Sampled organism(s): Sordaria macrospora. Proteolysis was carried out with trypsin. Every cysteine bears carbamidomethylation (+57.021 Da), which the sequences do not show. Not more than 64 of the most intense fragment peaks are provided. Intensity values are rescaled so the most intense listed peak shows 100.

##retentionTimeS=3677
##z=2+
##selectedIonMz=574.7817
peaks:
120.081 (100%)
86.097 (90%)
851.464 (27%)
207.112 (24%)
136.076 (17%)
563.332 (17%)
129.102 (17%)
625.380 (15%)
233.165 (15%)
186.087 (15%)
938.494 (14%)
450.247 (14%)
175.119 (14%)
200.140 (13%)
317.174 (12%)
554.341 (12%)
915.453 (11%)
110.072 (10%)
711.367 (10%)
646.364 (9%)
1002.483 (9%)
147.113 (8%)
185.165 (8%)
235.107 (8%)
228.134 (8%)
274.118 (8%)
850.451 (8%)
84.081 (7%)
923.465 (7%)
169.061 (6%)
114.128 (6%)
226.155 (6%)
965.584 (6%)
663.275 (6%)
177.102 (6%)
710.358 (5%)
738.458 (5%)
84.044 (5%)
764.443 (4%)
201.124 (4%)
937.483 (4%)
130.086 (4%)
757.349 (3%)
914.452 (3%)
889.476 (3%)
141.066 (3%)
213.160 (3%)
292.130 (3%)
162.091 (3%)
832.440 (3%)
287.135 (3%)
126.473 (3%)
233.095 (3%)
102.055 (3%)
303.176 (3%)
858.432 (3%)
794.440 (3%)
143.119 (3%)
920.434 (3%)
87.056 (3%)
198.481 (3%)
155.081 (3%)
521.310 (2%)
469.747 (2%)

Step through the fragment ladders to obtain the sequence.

The neutral mass is 1147.549 Da for the 2+ precursor at m/z 574.7817.

The y series is read from the C-terminus and starts from water plus a proton (19.018):
y1 175.119: +156.101 = R
y2 303.176: +128.057 = Q
y3 450.247: +147.071 = F
y4 563.332: +113.085 = L/I
y5 710.358: +147.026 = M(+15.99)
y7 914.452: +204.094 = perhaps F + G (order unknown)
Step from the final y ion to the whole peptide (MH+): 234.10 = perhaps A + Y, or F + S, or H + P (order unknown)

b ladder, read from the N-terminal end, beginning with a proton (1.007):
b2 235.107: +234.100 = perhaps A + Y, or F + S, or H + P (order unknown)
b3 292.130: +57.023 = G

Across the two ladders, b 292.130 to the complement of y 710.358: 147.08 = F

These singly charged ions give only part of the sequence: [234.100]GFM(+15.99)LFQR. Leu and Ile weigh the same, so both are written L.

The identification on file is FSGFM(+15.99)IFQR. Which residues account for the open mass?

FS weighs 234.100, for the gap of 234.100.
Its calculated mass is 1147.548 Da, and the precursor gives 1147.549.

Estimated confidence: very high, 99%
Matched peaks: [(84.04, "imm Q-NH3"), (86.10, "imm L/I"), (120.08, "imm F"), (175.12, "y1"), (207.11, "a2"), (235.11, "b2"), (274.12, "b3-H2O"), (292.13, "b3"), (303.18, "y2"), (450.25, "y3"), (563.33, "y4"), (646.36, "y5-CH4SO"), (710.36, "y5"), (850.45, "y7-CH4SO"), (914.45, "y7"), (937.48, "y8-CH4SO")]